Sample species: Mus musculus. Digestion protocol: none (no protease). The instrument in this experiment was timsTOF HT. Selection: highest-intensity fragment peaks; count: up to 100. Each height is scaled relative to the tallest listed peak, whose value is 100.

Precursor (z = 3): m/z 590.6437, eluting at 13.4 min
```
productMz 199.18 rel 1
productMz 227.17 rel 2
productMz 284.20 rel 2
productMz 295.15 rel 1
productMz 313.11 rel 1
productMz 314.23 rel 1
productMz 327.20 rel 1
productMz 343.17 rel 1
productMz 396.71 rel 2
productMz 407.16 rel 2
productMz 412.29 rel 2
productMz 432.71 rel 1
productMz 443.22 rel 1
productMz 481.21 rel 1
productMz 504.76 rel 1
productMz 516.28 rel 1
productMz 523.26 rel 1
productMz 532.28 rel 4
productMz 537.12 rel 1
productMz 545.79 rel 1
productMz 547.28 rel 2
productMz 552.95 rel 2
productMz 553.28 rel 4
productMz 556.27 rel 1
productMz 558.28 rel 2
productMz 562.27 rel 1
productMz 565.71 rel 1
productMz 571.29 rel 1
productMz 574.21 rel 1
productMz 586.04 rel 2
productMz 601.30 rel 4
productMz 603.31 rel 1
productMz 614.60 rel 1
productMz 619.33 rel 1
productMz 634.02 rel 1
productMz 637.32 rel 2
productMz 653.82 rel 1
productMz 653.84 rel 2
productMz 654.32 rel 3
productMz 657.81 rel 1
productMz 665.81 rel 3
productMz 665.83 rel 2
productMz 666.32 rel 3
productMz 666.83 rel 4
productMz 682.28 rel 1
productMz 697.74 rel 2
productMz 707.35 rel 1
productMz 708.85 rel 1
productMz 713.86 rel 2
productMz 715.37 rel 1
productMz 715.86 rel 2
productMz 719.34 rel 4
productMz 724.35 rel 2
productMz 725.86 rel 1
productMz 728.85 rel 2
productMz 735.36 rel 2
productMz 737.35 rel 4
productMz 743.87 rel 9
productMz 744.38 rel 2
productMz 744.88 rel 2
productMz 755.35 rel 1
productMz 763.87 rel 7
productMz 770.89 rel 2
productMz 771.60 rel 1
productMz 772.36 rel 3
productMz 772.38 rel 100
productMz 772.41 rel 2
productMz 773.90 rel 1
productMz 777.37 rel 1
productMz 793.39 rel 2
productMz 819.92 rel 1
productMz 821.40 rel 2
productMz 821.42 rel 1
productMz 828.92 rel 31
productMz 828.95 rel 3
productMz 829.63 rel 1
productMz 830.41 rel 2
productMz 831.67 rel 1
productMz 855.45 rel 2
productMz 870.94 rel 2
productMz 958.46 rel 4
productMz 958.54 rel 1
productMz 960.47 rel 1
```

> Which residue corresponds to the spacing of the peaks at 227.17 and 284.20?
With a residue mass of 57.02, glycine (G) matches the gap of 57.03.

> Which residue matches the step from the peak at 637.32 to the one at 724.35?
The residue matching the gap of 87.03 is serine (S), residue mass 87.03.

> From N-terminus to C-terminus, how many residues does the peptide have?
Residues: 16.

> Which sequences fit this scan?
* IIGGVESRPHSRPYMA 0.99

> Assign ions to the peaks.
  772.38 y14++
  828.92 y15++
  743.87 y13++
  763.87 y14-NH3++
  601.30 y10++
  958.46 y8+
  553.28 y15+++ isotope
  665.81 y11++
  284.20 b3+
  735.36 y13-NH3++
  552.95 y15+++
  227.17 b2+
  637.32 y5+
  724.35 y6+
  481.21 y4+
  199.18 a2+
  819.92 y15-H2O++